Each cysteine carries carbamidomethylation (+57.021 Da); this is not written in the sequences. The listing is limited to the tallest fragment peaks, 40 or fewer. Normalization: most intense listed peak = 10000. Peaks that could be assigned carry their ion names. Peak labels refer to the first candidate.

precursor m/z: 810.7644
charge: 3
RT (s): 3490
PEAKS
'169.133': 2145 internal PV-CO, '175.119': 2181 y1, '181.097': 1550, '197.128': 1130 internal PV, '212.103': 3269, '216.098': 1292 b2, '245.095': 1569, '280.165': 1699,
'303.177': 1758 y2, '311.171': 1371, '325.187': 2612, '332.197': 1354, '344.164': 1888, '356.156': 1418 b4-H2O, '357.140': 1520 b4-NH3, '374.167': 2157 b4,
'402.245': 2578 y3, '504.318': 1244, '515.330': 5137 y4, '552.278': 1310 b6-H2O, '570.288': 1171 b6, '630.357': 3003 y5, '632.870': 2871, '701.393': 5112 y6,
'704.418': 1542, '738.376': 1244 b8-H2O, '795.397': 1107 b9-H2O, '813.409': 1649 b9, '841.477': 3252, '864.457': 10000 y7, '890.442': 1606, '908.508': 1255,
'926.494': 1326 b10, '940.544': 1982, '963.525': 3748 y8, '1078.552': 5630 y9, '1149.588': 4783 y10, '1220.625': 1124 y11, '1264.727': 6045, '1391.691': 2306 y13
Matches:
1) QSGTPVSVGLLGNAADVYADIVQR (prob. 90%)
PTMs: none
Error: +6.7 ppm
Bonds covered: 17 of 23
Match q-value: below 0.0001
From protein: Urocanate hydratase (hutU, B6ERX7)
Taxon: Aliivibrio salmonicida
Precursor neutral mass: 2429.271 Da
Likely also present: M[+15.9949]PVNTLFALYPNLVHTLTLEK [z=3] - b2 (245.095); b3 (344.164); y6 (704.418); y7 (841.477); b8 (890.442); y8 (940.544); y11 (1264.727)

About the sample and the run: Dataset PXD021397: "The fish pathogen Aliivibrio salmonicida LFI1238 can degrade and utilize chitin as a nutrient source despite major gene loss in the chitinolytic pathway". The sample analysed here came from Aliivibrio salmonicida LFI1238. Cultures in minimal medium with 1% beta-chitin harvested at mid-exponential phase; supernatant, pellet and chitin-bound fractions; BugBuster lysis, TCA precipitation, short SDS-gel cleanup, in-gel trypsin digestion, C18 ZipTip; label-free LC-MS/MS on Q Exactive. Conditions of this sample: strain: LFI1238; medium: minimal medium with 1% beta-chitin as sole carbon source; time: mid-exponential phase. Digestion protease: trypsin. MS/MS on Q Exactive, fragmentation by HCD.